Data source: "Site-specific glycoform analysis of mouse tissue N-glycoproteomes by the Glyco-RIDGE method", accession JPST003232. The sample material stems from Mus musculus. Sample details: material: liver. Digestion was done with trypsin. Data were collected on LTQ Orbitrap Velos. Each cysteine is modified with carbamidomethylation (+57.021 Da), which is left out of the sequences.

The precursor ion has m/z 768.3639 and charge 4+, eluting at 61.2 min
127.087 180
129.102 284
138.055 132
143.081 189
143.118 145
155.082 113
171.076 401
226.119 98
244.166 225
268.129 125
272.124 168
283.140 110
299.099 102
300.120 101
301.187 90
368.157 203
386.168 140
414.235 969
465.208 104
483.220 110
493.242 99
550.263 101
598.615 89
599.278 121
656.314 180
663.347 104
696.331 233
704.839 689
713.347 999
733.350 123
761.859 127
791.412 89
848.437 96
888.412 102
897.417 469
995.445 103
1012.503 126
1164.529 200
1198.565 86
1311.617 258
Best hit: GDSGPP[Oxidation]GPQGLQGIP[Oxidation]GTGGPP[Oxidation]GENGKP[Oxidation]GEP[Oxidation]GPK (confidence 35%) or another sequence or form (confidence 65%)
Measured neutral mass: 3069.426 Da
Peak identities:
127.09 internal GP-CO
129.10 y1-H2O
143.08 internal P[Oxidation]G-CO
155.08 internal GP
171.08 internal P[Oxidation]G
226.12 internal PQ
244.17 y2
268.13 internal GPP[Oxidation]
272.12 internal P[Oxidation]GT
283.14 internal GPQ
299.10 b4-H2O
300.12 internal P[Oxidation]GE
301.19 y3
386.17 internal P[Oxidation]GTGG
414.24 y4
483.22 internal P[Oxidation]GTGGP
493.24 internal PP[Oxidation]GPQ
550.26 internal PP[Oxidation]GPQG
598.62 y19³⁺
599.28 internal P[Oxidation]GENGK
656.31 y13²⁺
704.84 y14²⁺
713.35 y7
733.35 y15²⁺
761.86 y16²⁺
888.41 y19-H2O²⁺
897.42 y19²⁺
1012.50 y10
1164.53 b13
1198.57 y12
1311.62 y13